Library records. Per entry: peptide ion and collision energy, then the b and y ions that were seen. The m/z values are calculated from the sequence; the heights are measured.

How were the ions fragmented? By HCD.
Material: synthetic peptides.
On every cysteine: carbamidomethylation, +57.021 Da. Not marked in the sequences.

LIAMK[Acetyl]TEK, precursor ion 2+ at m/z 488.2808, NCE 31
147.113, 3 "y1"
227.175, 15 "b2"
276.155, 2 "y2"
298.213, 3 "b3"
375.197, 1 "y6++"
377.203, 10 "y3"
431.739, 1 "y7++"
547.309, 12 "y4"
678.349, 14 "y5"
749.386, 100 "y6"
862.470, 18 "y7"

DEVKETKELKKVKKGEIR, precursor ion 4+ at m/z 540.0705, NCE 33
175.119, 15 "y1"
245.077, 88 "b2"
288.203, 42 "y2"
301.685, 17 "y5++"
344.145, 10 "b3"
365.732, 10 "y6++"
400.271, 19 "y10+++"
415.266, 9 "y7++"
415.716, 2 "b7++"
417.246, 2 "y3"
443.286, 7 "y11+++"
472.240, 2 "b4"
474.267, 65 "y4"
479.314, 56 "y8++"
480.238, 12 "b8++"
485.984, 5 "y12+++"
519.307, 14 "b13+++"
519.666, 44 "y13+++"
536.780, 4 "b9++"
543.361, 38 "y9++"
562.005, 33 "b14+++"
562.681, 37 "y14+++"
599.903, 43 "y10++"
601.283, 14 "b5"
602.362, 36 "y5"
605.379, 100 "y15+++"
624.026, 16 "b16+++"
638.402, 94 "y16+++"
664.425, 42 "y11++"
681.416, 5 "y17+++"
702.330, 5 "b6"
714.409, 11 "b12++"
728.472, 6 "y12++"
730.457, 16 "y6"
778.456, 6 "b13++"
778.996, 17 "y13++"
829.525, 10 "y7"
843.517, 28 "y14++"
957.620, 5 "y8"
959.468, 4 "b8"

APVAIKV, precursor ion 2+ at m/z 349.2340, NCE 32
118.086, 16 "y1"
169.097, 38 "b2"
246.181, 100 "y2"
268.166, 82 "b3"
313.715, 75 "y6++"
339.203, 13 "b4"
359.265, 21 "y3"
430.302, 62 "y4"
452.287, 2 "b5"
529.371, 47 "y5"
626.424, 8 "y6"

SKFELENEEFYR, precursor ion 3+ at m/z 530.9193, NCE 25
175.119, 17 "y1"
216.134, 22 "b2"
243.129, 10 "y3++"
303.168, 2 "b5++"
307.650, 1 "y4++"
338.182, 38 "y2"
363.203, 4 "b3"
367.690, 7 "b6++"
372.172, 2 "y5++"
424.711, 4 "b7++"
429.193, 8 "y6++"
485.251, 100 "y3"
489.232, 12 "b8++"
492.245, 24 "b4"
493.714, 2 "y7++"
550.256, 3 "y8++"
553.754, 2 "b9++"
605.329, 28 "b5"
614.293, 72 "y4"
688.312, 3 "y10++"
734.372, 21 "b6"
743.336, 24 "y5"
848.415, 11 "b7"
857.379, 23 "y6"
977.457, 7 "b8"
986.421, 3 "y7"
1099.505, 2 "y8"
1106.500, 2 "b9"

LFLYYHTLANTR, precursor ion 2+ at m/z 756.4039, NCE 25
175.119, 3 "y1"
261.160, 67 "b2"
276.167, 4 "y2"
374.244, 50 "b3"
390.210, 10 "y3"
406.722, 17 "y7++"
461.247, 18 "y4"
488.254, 21 "y8++"
537.307, 19 "b4"
569.786, 55 "y9++"
574.331, 18 "y5"
626.328, 100 "y10++"
675.378, 57 "y6"
699.862, 37 "y11++"
700.370, 18 "b5"
812.437, 97 "y7"
837.429, 22 "b6"
938.477, 12 "b7"
975.501, 90 "y8"
1051.561, 6 "b8"
1122.598, 7 "b9"
1138.564, 51 "y9"
1236.641, 3 "b10"
1251.648, 25 "y10"
1398.716, 2 "y11"

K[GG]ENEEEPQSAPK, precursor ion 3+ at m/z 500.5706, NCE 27
147.113, 3 "y1"
244.166, 21 "y2"
308.140, 3 "b4++"
314.177, 97 "y6++"
315.203, 5 "y3"
372.188, 9 "b2"
372.662, 6 "b5++"
402.235, 19 "y4"
437.183, 5 "b6++"
486.231, 9 "b3"
530.293, 9 "y5"
615.273, 29 "b4"
627.346, 100 "y6"
744.316, 41 "b5"
756.389, 12 "y7"
873.358, 33 "b6"
885.431, 4 "y8"

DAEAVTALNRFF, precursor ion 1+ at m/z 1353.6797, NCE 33
187.071, 5 "b2"
313.155, 4 "y2"
316.114, 18 "b3"
387.151, 36 "b4"
469.256, 10 "y3"
486.219, 13 "b5"
583.299, 9 "y4"
587.267, 17 "b6"
658.304, 12 "b7"
696.383, 6 "y5"
767.420, 11 "y6"
771.388, 8 "b8"
868.468, 4 "y7"
967.536, 5 "y8"
1038.573, 50 "y9"
1041.532, 35 "b10"
1167.616, 4 "y10"
1188.601, 15 "b11"
1238.653, 100 "y11"

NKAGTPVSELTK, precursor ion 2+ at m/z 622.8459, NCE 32
147.113, 10 "y1"
243.145, 40 "b2"
248.160, 17 "y2"
285.156, 3 "b6++"
314.182, 39 "b3"
361.245, 11 "y3"
371.204, 5 "b4"
472.251, 13 "b5"
490.287, 6 "y4"
565.824, 17 "y11++"
577.319, 18 "y5"
668.373, 2 "b7"
676.388, 2 "y6"
755.405, 7 "b8"
773.440, 68 "y7"
874.488, 12 "y8"
884.447, 6 "b9"
931.509, 75 "y9"
997.531, 3 "b10"
1002.547, 100 "y10"
1098.579, 2 "b11"

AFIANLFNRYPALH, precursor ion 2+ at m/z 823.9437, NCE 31
156.077, 100 "y1"
219.113, 4 "b2"
269.161, 17 "y2"
332.197, 12 "b3"
340.198, 3 "y3"
403.234, 3 "b4"
437.251, 17 "y4"
517.277, 4 "b5"
524.290, 3 "b9++"
600.314, 4 "y5"
605.822, 2 "b10++"
622.830, 2 "y10++"
630.361, 3 "b6"
658.349, 4 "y11++"
689.867, 2 "b12++"
756.415, 3 "y6"
870.458, 8 "y7"
1017.526, 15 "y8"
1047.573, 7 "b9"
1130.611, 7 "y9"
1210.637, 8 "b10"
1244.653, 11 "y10"
1307.690, 2 "b11"
1315.691, 6 "y11"
1378.727, 8 "b12"
1491.811, 17 "b13"